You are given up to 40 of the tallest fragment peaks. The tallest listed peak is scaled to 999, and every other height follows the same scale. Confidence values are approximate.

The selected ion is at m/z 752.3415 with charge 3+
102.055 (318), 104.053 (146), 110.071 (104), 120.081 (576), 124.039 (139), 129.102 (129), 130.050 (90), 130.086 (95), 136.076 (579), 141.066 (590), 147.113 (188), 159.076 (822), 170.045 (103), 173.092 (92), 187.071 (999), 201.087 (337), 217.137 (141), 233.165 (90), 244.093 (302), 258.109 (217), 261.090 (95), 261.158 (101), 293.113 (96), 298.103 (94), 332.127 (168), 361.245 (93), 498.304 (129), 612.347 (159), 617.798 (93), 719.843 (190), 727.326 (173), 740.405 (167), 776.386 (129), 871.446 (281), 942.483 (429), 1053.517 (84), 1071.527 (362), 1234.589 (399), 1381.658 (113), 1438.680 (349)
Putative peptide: GEGEAEMLGFYEAMQNHTIK
Certainty: secure
Elemental formula: C97H147N25O33S2
Theoretical neutral mass: 2254.0035 Da
Share of listed intensity explained: 84%
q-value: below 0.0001
Neutral mass: 2254.003 Da
Peak annotations: 187.071 [b2+]; 159.076 [a2+]; 136.076 [imm(Y)]; 120.081 [imm(F)]; 942.483 [y8+]; 1234.589 [y10+]; 1071.527 [y9+]; 1438.680 [y12+]; 201.087 [EA internal]; 102.055 [imm(E)]; 244.093 [b3+]; 871.446 [y7+]; 258.109 [GEA internal]; 719.843 [y12++]; 147.113 [y1+]; 332.127 [AEM internal]; 740.405 [y6+]; 612.347 [y5+]; 104.053 [imm(M)]; 129.102 [y1-H2O+]; 776.386 [y13++]; 498.304 [y4+]; 1381.658 [y11+]; 110.071 [imm(H)]; 293.113 [YE internal]; 130.086 [y1-NH3+]; 261.090 [EM internal]; 361.245 [y3+]; 617.798 [y10++]; 173.092 [EA-CO internal]; 1053.517 [y9-H2O+]

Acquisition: Protein digestion was performed with trypsin. Ions fragmented via HCD.